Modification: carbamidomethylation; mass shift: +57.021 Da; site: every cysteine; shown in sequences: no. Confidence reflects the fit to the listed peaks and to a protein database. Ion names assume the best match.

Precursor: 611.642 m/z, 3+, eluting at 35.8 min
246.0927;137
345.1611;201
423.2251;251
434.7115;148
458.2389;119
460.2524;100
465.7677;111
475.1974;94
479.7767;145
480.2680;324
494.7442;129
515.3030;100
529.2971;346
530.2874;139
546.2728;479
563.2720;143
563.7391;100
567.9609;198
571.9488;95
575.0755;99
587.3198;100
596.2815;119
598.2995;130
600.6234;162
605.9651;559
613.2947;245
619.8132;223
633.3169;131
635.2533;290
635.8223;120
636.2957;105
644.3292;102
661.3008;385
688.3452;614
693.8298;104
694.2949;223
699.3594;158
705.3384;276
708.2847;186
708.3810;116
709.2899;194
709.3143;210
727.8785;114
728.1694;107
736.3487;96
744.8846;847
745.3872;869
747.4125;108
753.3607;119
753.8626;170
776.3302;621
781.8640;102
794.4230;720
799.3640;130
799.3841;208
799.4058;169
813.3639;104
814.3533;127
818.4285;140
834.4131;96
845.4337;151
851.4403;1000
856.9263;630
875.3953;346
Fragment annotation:
546.27: y4+
661.30: y5+ +D
776.33: y6+ +D
875.40: y7+ +V
494.74: y8++ +L
563.27: y9++ +H
619.81: y10++ +L
688.35: y11++ +H
744.88: y12++ +L
794.42: y13++ +V
851.44: y14++ +N
567.96: y14+++
246.09: b2+ +MN
345.16: b3+ +V
458.24: b4+ +L
708.38: b6+ +HL
845.43: b7+ +H
423.23: b7++
529.30: b9++ +LV
644.33: b11++ +DD
635.82: b11-NH3++
699.36: b12-H2O++
605.97: precursor-NH3+++
745.39: y12++ isotope
Candidates:
#1 MNVLHLHLVDDQGWR (99%)
Modifications: none
Calculated monoisotopic mass: 1831.9152 Da
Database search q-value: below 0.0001
Precursor neutral mass: 1831.904 Da
Residues the ladder does not order: Q12-R15

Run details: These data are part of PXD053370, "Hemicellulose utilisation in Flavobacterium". The analysed material came from Flavobacterium sp. F52. Conditions of this sample: material: whole cells; medium: minimal A medium with glucose. Protease used: trypsin. Instrument = Orbitrap Fusion.